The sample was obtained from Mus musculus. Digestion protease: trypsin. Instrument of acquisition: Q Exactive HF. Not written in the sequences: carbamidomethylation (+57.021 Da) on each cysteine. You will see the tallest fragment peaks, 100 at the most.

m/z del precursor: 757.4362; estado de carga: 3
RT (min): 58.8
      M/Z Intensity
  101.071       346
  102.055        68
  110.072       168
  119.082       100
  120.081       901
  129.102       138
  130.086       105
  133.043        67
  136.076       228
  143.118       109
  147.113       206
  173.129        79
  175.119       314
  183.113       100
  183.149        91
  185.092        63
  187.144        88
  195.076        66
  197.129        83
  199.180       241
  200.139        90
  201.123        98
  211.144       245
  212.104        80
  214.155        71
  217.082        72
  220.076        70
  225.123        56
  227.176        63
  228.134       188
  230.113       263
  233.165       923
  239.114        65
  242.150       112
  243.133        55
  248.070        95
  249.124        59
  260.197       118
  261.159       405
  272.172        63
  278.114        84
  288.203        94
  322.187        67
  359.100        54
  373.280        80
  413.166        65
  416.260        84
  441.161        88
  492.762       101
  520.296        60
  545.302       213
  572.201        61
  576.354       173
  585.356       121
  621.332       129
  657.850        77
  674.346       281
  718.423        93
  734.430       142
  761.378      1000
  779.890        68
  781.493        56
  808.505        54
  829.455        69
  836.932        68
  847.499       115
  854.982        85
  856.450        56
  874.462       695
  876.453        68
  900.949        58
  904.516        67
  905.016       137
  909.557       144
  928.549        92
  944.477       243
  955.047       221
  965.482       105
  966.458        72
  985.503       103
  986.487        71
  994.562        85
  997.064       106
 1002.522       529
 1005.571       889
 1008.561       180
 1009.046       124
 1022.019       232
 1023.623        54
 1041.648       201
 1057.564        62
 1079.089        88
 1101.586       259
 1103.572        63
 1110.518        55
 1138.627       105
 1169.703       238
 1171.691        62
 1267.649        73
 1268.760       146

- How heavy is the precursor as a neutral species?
  That works out to 2269.287 Da: (m/z − 1.00728) × 3.

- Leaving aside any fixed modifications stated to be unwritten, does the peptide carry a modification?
  No modification to report.

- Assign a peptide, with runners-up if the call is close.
  #1 LFTTVRPLIQVQLSEEQIR	0.99

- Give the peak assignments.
  175.119 -> y1, 288.203 -> y2, 416.260 -> y3, 545.302 -> y4, 674.346 -> y5, 761.378 -> y6, 874.462 -> y7, 1002.522 -> y8, 1101.586 -> y9, 854.982 -> y14++, 904.516 -> y15++, 955.047 -> y16++, 1005.571 -> y17++, 261.159 -> b2, 718.423 -> b6, 928.549 -> b8, 1041.648 -> b9, 1169.703 -> b10, 585.356 -> b10++, 1268.760 -> b11, 856.450 -> y7-H2O, 985.503 -> y8-NH3, 492.762 -> y8-H2O++, 997.064 -> y17-NH3++, 1023.623 -> b9-H2O, 576.354 -> b10-H2O++, 233.165 -> a2, 173.129 -> int. TV-CO, 183.113 -> int. TV-H2O, 183.149 -> int. PL-CO, 199.180 -> int. LI-CO, 200.139 -> int. QV-CO, 201.123 -> int. TV, 211.144 -> int. PL, 214.155 -> int. IQ-CO, 217.082 -> int. SE, 227.176 -> int. LI, 228.134 -> int. QV, 242.150 -> int. IQ, 249.124 -> int. FT, 101.071 -> immonium Q, 102.055 -> immonium E, 120.081 -> immonium F, 905.016 -> y15++ isotope

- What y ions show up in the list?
  y1, y2, y3, y4, y5, y6, y7, y8, y9, y14, y15, y16 and y17.